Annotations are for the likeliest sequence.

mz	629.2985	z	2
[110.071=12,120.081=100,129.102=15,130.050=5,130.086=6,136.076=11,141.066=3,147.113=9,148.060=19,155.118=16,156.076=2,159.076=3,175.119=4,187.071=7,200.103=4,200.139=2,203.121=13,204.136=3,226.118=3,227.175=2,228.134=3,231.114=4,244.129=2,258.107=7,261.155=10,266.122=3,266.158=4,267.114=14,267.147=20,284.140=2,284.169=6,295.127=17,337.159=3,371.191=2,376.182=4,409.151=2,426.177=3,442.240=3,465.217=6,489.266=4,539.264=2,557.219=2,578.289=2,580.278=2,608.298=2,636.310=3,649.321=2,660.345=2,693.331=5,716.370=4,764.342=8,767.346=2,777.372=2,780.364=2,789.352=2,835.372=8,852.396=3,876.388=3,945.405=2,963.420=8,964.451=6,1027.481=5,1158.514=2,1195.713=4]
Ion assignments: 120.081 (imm(F)); 148.060 (y1); 295.127 (y2); 110.071 (imm(H)); 258.107 (b3); 187.071 (b2); 130.050 (y1-H2O); 693.331 (b7); 200.103 (AQ internal); 159.076 (a2); 266.122 (QH internal); 337.159 (HGAA internal); 636.310 (b6); 371.191 (b4)
Call: ADALQHGAAQFE, probability 0.85
Mods: none | Monoisotopic mass: 1256.5786 Da | Bond coverage: 7 of 11 | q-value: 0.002 | Residues the ladder does not order: A1-D2, Q5-H6, A8-Q10

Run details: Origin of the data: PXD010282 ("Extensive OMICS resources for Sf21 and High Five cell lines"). The study covers Spodoptera frugiperda and Trichoplusia ni. Recorded for this sample: strain: Sf21; material: cells; extract: tryptic peptides, high pH reversed-phase prefractionated; method: MaxQuant Andromeda peak list, HCD FTMS. Protein cleavage by trypsin. Note that fragments of known charge are reported as if singly charged.